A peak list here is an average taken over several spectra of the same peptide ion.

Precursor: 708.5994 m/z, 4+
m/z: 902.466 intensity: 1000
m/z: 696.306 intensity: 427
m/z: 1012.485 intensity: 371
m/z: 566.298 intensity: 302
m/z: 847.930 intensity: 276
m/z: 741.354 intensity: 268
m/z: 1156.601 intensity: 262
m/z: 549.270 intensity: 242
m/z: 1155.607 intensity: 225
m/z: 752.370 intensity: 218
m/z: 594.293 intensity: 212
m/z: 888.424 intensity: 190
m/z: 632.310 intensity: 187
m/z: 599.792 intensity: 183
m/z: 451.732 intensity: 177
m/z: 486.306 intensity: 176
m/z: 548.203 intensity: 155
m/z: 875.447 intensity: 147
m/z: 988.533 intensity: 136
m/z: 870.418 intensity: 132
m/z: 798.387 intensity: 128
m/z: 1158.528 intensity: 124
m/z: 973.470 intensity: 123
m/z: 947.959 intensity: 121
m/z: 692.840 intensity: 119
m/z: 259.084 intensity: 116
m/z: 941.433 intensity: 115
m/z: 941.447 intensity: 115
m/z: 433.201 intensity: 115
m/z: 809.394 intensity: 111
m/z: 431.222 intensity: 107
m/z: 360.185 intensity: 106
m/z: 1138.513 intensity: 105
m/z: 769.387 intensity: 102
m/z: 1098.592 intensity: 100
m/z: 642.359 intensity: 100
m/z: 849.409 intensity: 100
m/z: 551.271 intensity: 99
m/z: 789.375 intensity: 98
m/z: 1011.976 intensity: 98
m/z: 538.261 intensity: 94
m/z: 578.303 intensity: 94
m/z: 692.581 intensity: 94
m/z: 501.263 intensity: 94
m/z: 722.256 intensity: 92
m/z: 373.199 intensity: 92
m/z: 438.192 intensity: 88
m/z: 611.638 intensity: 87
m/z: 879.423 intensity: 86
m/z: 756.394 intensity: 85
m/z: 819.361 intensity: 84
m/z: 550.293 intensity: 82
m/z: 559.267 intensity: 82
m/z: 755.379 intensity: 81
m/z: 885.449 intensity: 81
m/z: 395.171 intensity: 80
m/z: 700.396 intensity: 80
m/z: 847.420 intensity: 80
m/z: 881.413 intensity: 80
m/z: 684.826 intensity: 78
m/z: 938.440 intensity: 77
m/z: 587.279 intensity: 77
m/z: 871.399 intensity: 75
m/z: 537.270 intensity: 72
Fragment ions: 438.192 is b5; 537.270 is b6; 549.270 is y5; 566.298 is a7; 594.293 is b7; 632.310 is y6-CH4SO; 692.581 is p-CH4SO++++; 692.840 is p-CH4SO++++ iso1; 696.306 is y6; 741.354 is b8; 769.387 is b14++; 789.375 is b15-NH3++; 809.394 is y7; 847.420 is b16++; 870.418 is b9-H2O; 879.423 is y16++; 888.424 is b9; 938.440 is y8; 1011.976 is b19++; 1138.513 is y10
Suggested sequence: HAAGTVGFFWLVNHGVAEELM[Oxidation]GGM[Oxidation]LR
Conf.: good, 90%
Next best: -
Mods: oxidation on M21 and oxidation on M24
Elemental formula: C127H191N35O35S2
Calculated monoisotopic mass: 2830.3683 Da
Matched intensity: 33%
Bonds covered: 12 of 25
From protein: DIBOA-glucoside dioxygenase BX6 (BX6, Q84TC2)
Stretches of unproven order: H1-T5, L11-H14, G15-V16, A17-E18, G22-R26

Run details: Taxonomy: Zea mays. Fragmentation mode: CID.